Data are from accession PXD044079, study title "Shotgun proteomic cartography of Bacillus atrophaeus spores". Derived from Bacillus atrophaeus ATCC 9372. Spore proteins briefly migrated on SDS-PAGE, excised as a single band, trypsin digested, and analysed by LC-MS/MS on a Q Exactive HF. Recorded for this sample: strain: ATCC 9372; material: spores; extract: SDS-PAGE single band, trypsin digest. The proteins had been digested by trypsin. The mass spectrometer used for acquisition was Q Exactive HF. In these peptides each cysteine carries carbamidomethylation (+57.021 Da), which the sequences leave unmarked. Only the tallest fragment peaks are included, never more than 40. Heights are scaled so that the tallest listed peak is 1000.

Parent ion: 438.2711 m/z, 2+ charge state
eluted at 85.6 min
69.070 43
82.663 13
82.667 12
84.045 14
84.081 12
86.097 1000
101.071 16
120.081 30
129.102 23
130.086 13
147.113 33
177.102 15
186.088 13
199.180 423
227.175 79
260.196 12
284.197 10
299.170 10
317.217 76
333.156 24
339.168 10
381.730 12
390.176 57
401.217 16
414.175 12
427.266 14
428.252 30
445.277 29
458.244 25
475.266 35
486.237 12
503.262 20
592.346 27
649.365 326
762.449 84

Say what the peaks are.
147.113 [y(1) +K], 260.196 [y(2) +L], 317.217 [y(3) +G], 445.277 [y(4) +Q], 592.346 [y(5) +F], 649.365 [y(6) +G], 762.449 [y(7) +L], 381.730 [y(7)++], 227.175 [b(2) +IL], 284.197 [b(3) +G], 129.102 [y(1)-H2O], 130.086 [y(1)-NH3], 427.266 [y(4)-H2O], 428.252 [y(4)-NH3], 199.180 [a(2)], 186.088 [int(QG)], 299.170 [int(QGL)], 333.156 [int(GFQ)], 390.176 [int(GFQG)], 84.045 [immonium Q-NH3], 84.081 [immonium K-NH3], 86.097 [immonium L/I], 101.071 [immonium Q], 120.081 [immonium F]

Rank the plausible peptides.
ILGFQGLK (confidence 99%)

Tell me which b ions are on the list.
b2 and b3.

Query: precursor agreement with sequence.
The calculated m/z equals 438.2711; accordingly, the error equals 0.0 ppm.